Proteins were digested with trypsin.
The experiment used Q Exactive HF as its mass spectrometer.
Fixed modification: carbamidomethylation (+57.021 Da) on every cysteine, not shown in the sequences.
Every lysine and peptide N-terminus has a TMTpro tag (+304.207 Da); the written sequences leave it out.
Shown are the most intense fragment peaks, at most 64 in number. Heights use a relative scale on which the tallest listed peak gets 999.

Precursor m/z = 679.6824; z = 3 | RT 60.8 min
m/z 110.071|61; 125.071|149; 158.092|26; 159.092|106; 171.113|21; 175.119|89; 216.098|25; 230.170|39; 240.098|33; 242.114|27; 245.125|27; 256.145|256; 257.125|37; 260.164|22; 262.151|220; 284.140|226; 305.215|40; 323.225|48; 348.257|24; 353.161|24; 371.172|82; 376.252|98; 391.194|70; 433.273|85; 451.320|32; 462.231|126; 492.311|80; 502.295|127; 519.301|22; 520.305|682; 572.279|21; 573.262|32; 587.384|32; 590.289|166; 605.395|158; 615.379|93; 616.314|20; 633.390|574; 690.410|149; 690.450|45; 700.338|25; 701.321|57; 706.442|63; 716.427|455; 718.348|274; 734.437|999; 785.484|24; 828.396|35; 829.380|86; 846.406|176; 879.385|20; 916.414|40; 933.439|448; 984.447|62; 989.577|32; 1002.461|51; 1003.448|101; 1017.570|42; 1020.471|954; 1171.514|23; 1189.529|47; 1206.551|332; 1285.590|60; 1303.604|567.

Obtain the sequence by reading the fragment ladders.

The neutral mass calculated from the precursor m/z 679.6824 and charge 3+ is 2036.025 Da.

Here is the y series, read from the C-terminus and starting from water plus a proton (19.018):
y1 175.119: +156.101 = R
y2 262.151: +87.032 = S
y3 391.194: +129.043 = E
y4 462.231: +71.037 = A
y5 590.289: +128.058 = Q
y6 718.348: +128.059 = Q
y7 846.406: +128.058 = Q
y8 933.439: +87.033 = S
y9 1020.471: +87.032 = S
y10 1206.551: +186.080 = W
y11 1303.604: +97.053 = P
From the last y ion to the whole peptide (MH+): 733.43 = residues not identified by this step

In the b series, reading runs from the N-terminus and begins at a proton (1.007):
b1 376.252: +375.245 = A with the terminal +304.21
b2 433.273: +57.021 = G
b3 520.305: +87.032 = S
b4 633.390: +113.085 = L/I
b5 734.437: +101.047 = T
b7 1017.570: +283.133 = a gap that could be P + W

Sequence matched: AGSITPWSSQQQAESR (theoretical mass 2036.025 Da). Note that the steps do not separate L from I.

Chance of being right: 99%
Identified fragments: y1 175.119, y2 262.151, y3 391.194, y4 462.231, y5 590.289, y6 718.348, y7 846.406, y8 933.439, y9 1020.471, y10 1206.551, y11 1303.604, b1 376.252, b2 433.273, b3 520.305, b4 633.390, b5 734.437, b7 1017.570, y1-NH3 158.092, y2-NH3 245.125, y5-H2O 572.279, y5-NH3 573.262, y6-H2O 700.338, y6-NH3 701.321, y7-H2O 828.396, y7-NH3 829.380, y8-NH3 916.414, y9-H2O 1002.461, y9-NH3 1003.448, y10-NH3 1189.529, y11-H2O 1285.590, b3-H2O 502.295, b4-H2O 615.379, b5-H2O 716.427, a1 348.257, a3 492.311, a4 605.395, a5 706.442, a7 989.577, int. SQ 216.098, int. PW-CO 256.145, int. QQ 257.125, int. PW 284.140, int. PWS-H2O 353.161, int. PWS 371.172, immonium W 159.092, intact tag 305.215